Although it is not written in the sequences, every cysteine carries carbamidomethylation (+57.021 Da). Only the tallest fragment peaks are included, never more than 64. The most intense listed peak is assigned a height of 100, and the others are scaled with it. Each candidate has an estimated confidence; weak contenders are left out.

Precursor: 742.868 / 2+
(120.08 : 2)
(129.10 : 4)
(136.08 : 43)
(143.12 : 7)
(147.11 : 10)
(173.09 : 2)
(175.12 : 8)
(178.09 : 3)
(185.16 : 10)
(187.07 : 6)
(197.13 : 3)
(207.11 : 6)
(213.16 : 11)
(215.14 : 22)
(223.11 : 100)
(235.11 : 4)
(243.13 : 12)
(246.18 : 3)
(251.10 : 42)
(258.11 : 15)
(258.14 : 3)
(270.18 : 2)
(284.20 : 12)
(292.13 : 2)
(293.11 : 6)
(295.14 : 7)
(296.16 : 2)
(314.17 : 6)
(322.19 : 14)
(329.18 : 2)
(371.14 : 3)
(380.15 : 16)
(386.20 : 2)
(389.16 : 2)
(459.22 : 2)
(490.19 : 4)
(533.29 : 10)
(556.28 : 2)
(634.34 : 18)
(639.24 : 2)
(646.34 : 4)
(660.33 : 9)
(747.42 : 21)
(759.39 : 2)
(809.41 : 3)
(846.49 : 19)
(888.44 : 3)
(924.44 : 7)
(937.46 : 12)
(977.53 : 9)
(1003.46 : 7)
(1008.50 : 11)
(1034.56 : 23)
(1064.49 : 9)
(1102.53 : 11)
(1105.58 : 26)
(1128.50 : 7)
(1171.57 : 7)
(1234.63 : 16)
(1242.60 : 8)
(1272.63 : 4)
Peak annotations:
y1-H2O: 129.10
Imm-Y: 136.08
y1: 147.11
int. VL-CO: 185.16
int. LT-H2O: 197.13
int. VL: 213.16
int. LT: 215.14
a2: 223.11
y2: 246.18
b2: 251.10
int. EAG: 258.11
int. YE: 293.11
b3: 380.15
int. TGTE: 389.16
b5-H2O: 490.19
y5: 533.29
y6: 634.34
b6: 639.24
y7: 747.42
y8: 846.49
y9: 977.53
y10: 1034.56
y11: 1105.58
y12: 1234.63
Candidate: SYEAGMVLTGTEVK, 99%
Chemical formula: C64H105N15O23S | Explained intensity: 67% | Observed mass: 1483.721 Da | Order not shown by the fragments: S1-Y2, G10-E12
Probably mixed in: ELAYAYQLEEQK/2 at m/z 742.87, with b2 243.13, b3 314.17, y5 646.34, y7 937.46, y8 1008.50, y10 1242.60

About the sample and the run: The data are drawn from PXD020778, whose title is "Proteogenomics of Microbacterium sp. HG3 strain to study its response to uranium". Source species: Microbacterium sp. Experimental condition: strain: HG3. Proteolysis: trypsin. Recorded on Q Exactive HF.